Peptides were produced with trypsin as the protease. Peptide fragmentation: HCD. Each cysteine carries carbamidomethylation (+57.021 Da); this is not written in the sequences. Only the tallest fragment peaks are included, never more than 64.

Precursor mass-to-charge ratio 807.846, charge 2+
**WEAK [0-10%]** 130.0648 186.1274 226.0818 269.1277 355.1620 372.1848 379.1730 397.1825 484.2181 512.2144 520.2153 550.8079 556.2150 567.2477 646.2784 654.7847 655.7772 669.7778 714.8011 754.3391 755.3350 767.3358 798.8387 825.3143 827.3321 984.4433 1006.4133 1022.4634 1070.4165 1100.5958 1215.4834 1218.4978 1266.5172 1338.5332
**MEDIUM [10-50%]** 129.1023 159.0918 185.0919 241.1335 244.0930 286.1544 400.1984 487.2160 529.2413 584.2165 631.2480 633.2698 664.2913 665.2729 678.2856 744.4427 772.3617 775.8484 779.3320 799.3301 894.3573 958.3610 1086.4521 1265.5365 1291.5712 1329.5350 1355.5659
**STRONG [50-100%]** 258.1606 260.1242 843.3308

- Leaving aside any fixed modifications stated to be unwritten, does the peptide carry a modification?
  Yes, oxidation on M9.

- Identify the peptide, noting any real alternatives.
  WVNEKDPDM[Oxidation]SHPSG - 99%

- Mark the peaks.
  260.12 [y3] | 397.18 [y4] | 484.22 [y5] | 631.25 [y6] | 843.33 [y8] | 958.36 [y9] | 1086.45 [y10] | 1215.48 [y11] | 1329.54 [y12] | 665.27 [y12²⁺] | 714.80 [y13²⁺] | 286.15 [b2] | 400.20 [b3] | 529.24 [b4] | 772.36 [b6] | 984.44 [b8] | 1218.50 [b10] | 1355.57 [b11] | 678.29 [b11²⁺] | 379.17 [y4-H2O] | 567.25 [y6-CH4SO] | 779.33 [y8-CH4SO] | 825.31 [y8-H2O] | 894.36 [y9-CH4SO] | 1265.54 [y12-CH4SO] | 633.27 [y12-CH4SO²⁺] | 512.21 [b4-NH3] | 755.34 [b6-NH3] | 1291.57 [b11-CH4SO] | 1338.53 [b11-NH3] | 669.78 [b11-NH3²⁺] | 258.16 [a2] | 775.85 [p-CH4SO²⁺] | 798.84 [p-H2O²⁺] | 799.33 [p-NH3²⁺] | 185.09 [int PS] | 226.08 [int NE-H2O] | 244.09 [int NE] | 372.18 [int NEK] | 487.22 [int NEKD] | 584.22 [int PDM[Oxidation]SH] | 159.09 [imm(W)]

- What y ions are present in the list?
  y3, y4, y5, y6, y8, y9, y10, y11, y12 and y13.

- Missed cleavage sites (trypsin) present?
  The count is 1, after K5.

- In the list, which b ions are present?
  b2, b3, b4, b6, b8, b10 and b11.